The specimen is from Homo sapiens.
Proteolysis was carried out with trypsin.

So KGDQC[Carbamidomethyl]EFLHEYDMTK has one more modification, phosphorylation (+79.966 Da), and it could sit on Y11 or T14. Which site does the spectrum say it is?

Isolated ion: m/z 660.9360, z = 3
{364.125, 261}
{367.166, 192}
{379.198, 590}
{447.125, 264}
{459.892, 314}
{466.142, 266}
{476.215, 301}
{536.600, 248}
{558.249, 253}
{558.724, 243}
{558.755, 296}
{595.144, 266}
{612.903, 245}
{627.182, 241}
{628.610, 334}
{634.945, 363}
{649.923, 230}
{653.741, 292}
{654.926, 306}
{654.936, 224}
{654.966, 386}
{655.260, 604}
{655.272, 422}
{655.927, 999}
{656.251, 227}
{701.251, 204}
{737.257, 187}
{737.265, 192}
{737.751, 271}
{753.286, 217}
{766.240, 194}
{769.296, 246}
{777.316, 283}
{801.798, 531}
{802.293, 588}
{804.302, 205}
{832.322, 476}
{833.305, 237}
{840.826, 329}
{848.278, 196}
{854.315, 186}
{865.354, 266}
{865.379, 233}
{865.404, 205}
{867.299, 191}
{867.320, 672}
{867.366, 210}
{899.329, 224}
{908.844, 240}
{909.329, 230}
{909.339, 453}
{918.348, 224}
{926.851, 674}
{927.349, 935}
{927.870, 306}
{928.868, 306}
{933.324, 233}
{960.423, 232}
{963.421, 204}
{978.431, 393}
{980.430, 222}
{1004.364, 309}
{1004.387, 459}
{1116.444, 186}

The peptide is KGDQC[Carbamidomethyl]EFLHEY[Phospho]DMTK, with the modification on Y11. The ion evidence from y3 at 379.198, b12 2+ at 801.798 and b13 2+ at 867.320 matches a modified Y11 and not a modification on T14.

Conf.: very strong, 99%
Assigned peaks: 379.20 is y3 | 476.22 is y4-H2O | 558.25 is b9 2+ | 558.72 is y8 2+ | 558.76 is b9 2+ isotope | 654.93 is p-H2O 3+ | 655.26 is p-NH3 3+ | 701.25 is b6-NH3 | 737.26 is y5 | 801.80 is b12 2+ | 802.29 is b12 2+ isotope | 840.83 is y12 2+ | 865.35 is b7 | 867.32 is b13 2+ | 908.84 is b14-H2O 2+ | 909.33 is b14-NH3 2+ | 909.34 is b14-H2O 2+ isotope | 926.85 is y14 2+ | 927.35 is y14 2+ isotope | 960.42 is b8-H2O | 978.43 is b8 | 1116.44 is y8